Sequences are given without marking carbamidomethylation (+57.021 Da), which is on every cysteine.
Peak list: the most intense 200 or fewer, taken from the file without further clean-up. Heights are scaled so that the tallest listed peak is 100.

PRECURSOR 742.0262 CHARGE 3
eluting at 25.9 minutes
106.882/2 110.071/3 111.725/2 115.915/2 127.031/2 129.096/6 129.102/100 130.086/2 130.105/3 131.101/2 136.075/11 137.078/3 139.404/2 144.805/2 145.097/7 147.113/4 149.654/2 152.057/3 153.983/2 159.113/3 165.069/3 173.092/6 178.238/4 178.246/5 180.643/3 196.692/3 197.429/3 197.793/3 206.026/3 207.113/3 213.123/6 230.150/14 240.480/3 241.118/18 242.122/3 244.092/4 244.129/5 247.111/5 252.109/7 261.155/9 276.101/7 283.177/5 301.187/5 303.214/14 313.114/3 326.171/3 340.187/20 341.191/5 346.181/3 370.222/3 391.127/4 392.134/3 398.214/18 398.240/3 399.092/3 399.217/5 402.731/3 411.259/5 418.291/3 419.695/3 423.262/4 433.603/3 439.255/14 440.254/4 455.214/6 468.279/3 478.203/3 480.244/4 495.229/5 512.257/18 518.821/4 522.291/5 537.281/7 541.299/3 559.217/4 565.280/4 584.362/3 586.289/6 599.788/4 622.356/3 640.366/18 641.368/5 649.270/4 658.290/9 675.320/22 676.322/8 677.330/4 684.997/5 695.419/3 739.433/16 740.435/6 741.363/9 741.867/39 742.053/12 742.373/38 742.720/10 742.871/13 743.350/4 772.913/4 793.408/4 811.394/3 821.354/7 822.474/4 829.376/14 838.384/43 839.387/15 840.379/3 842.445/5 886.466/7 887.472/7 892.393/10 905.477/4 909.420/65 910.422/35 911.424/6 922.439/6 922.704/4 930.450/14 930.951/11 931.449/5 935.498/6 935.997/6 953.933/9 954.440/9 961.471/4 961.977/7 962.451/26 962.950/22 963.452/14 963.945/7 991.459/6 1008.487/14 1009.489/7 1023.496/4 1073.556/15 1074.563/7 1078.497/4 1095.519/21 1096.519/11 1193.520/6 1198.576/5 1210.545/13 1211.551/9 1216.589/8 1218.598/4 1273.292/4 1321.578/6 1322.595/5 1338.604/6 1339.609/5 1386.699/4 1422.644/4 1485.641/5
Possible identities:
* ATKPE(me)VVM(ox)QDSVAYYNHNK (good)
PTMs: methylation on E5 and oxidation on M8
Monoisotopic mass: 2223.0630 Da
Error: -2.8 ppm
Explained intensity: 70%
Cleavages seen: 17 of 18
Order taken from the database: A1-T2
Fragment matches: y1 147.113; y2 261.155; y3 398.214; y4 512.257; y5 675.320; y6 838.384; y6++ 419.695; y7 909.420; y7++ 455.214; y8 1008.487; y9 1095.519; y10 1210.545; y11 1338.604; y12 1485.641; y16++ 962.451; b2 173.092; b3 301.187; b4 398.240; b5 541.299; b6 640.366; b7 739.433; b7++ 370.222; b8 886.466; b10++ 565.280; b11 1216.589; b13 1386.699; y1-H2O 129.102; y1-NH3 130.086; y2-NH3 244.129; y4-NH3 495.229; y5-NH3 658.290; y6-NH3 821.354; y7-NH3 892.393; y8-NH3 991.459; y9-NH3 1078.497; y10-NH3 1193.520; y11-NH3 1321.578; y16-CH4SO++ 930.450; y16-NH3++ 953.933; b3-H2O 283.177; b6-H2O 622.356; b8-CH4SO 822.474; b11-H2O 1198.576; b11-H2O++ 599.788; a2 145.097; int. PE(me)-CO 213.123; int. TK 230.150; int. PE(me) 241.118; int. QD 244.092; int. VM(ox) 247.111; int. NH 252.109; int. M(ox)Q 276.101; int. PE(me)V 340.187; int. VVM(ox) 346.181; int. M(ox)QD 391.127; int. PE(me)VV 439.255; int. KPE(me)V 468.279; int. PE(me)VVM(ox) 586.289; immonium H 110.071; immonium Y 136.075; y1-H2O 13C 130.105; immonium Y 13C 137.078; int. PE(me) 13C 242.122; int. PE(me)V 13C 341.191; y3 13C 399.217; int. PE(me)VV 13C 440.254; b6 13C 641.368; y5 13C 676.322; y5 13C2 677.330; b7 13C 740.435; y6 13C 839.387; b8 13C 887.472; y7 13C 910.422; y7 13C2 911.424; y16-CH4SO++ 13C 930.951; y16-CH4SO++ 13C2 931.449; y16-NH3++ 13C 954.440; y16++ 13C 962.950; y16++ 13C2 963.452; y16++ 13C3 963.945; y8 13C 1009.489; y9 13C 1096.519; y10 13C 1211.551; y11 13C 1339.609

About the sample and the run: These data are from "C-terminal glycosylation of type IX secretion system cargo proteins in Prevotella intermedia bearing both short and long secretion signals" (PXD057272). Taxon: Prevotella intermedia ATCC 25611 = DSM 20706. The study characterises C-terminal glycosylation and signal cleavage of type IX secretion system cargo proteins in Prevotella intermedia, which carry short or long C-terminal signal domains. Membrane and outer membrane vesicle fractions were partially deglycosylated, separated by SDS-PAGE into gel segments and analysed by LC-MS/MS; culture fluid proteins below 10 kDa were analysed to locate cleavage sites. Sample details: strain: ATCC 25611; medium: brain-heart infusion and tryptic soy broth with hemin, vitamin K and cysteine; time: 24 h growth. Proteolysis: trypsin. Fragmentation by HCD; spectra measured on Orbitrap Fusion Lumos.